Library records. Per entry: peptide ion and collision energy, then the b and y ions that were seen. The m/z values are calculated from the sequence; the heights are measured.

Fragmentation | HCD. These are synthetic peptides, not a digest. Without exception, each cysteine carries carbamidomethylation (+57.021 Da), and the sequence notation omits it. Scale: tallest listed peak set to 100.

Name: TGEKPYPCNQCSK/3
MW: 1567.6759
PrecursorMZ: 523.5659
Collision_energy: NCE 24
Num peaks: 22
147.113 1 y1
159.076 3 b2
234.145 1 y2
288.119 1 b3
318.642 1 y5 2+
338.669 2 b6 2+
387.195 4 b7 2+
394.175 1 y3
447.184 18 y7 2+
467.210 4 b8 2+
522.234 2 y4
524.232 100 b9 2+
577.242 1 y9 2+
588.261 1 b10 2+
636.277 8 y5
641.289 3 y10 2+
676.330 12 b6
705.811 7 y11 2+
711.792 1 b12 2+
734.321 9 y12 2+
796.308 4 y6
893.360 3 y7

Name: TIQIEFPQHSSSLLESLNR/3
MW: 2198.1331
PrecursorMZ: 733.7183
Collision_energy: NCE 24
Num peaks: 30
175.119 4 y1
215.139 25 b2
289.162 2 y2
343.198 32 b3
366.206 3 y6 2+
402.246 2 y3
456.282 6 b4
489.278 10 y4
585.324 4 b5
618.321 15 y5
621.826 5 y11 2+
678.333 1 b12 2+
685.855 1 y12 2+
731.405 11 y6
732.393 6 b6
734.381 100 y13 2+
734.875 34 b13 2+
807.915 32 y14 2+
844.489 3 y7
872.437 40 y15 2+
899.455 1 b16 2+
928.979 57 y16 2+
931.521 4 y8
993.008 61 y17 2+
1018.553 3 y9
1049.550 1 y18 2+
1105.585 5 y10
1242.644 3 y11
1467.755 3 y13
1468.743 3 b13

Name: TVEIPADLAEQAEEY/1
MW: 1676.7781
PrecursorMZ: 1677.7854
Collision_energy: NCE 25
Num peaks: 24
201.123 1 b2
311.124 1 y2
330.166 3 b3
440.166 1 y3
443.250 4 b4
511.203 1 y4
540.303 1 b5
611.340 2 b6
639.262 3 y5
726.367 9 b7
768.305 5 y6
839.451 20 b8
910.488 24 b9
952.426 9 y8
1039.531 29 b10
1067.453 5 y9
1138.490 1 y10
1167.589 42 b11
1235.543 100 y11
1238.626 45 b12
1348.627 13 y12
1367.669 28 b13
1477.669 6 y13
1496.712 37 b14